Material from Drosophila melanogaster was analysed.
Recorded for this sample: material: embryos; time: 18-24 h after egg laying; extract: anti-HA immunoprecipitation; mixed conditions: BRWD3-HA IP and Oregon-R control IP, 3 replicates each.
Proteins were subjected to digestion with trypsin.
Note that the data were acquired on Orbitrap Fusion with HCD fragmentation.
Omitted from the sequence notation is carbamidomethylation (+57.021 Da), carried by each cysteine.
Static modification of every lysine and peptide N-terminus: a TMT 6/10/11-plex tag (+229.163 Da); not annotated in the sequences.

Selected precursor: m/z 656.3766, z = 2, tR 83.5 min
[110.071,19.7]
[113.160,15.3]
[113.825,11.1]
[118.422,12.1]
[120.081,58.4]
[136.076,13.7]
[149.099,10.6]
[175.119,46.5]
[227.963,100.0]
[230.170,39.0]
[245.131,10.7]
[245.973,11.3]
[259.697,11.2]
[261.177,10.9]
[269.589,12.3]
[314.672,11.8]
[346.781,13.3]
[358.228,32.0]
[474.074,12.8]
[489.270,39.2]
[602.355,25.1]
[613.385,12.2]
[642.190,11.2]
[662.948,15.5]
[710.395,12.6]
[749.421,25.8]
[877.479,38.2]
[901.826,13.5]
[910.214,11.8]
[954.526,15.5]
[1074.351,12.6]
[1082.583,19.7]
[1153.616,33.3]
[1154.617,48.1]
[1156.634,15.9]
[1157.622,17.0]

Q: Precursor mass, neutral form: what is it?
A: It is 1310.739 Da, since (m/z − 1.00728) × 2 gives that value.

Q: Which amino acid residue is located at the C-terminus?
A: Arginine, R.

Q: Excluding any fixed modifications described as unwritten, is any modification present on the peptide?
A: No.

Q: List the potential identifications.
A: QMIFQFIR
P(correct): 0.99

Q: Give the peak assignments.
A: y1+ (175.119), y5+ (710.395), y7+ (954.526), b1+ (358.228), b2+ (489.270), b3+ (602.355), b4+ (749.421), b5+ (877.479), immonium F (120.081), whole tag (230.170)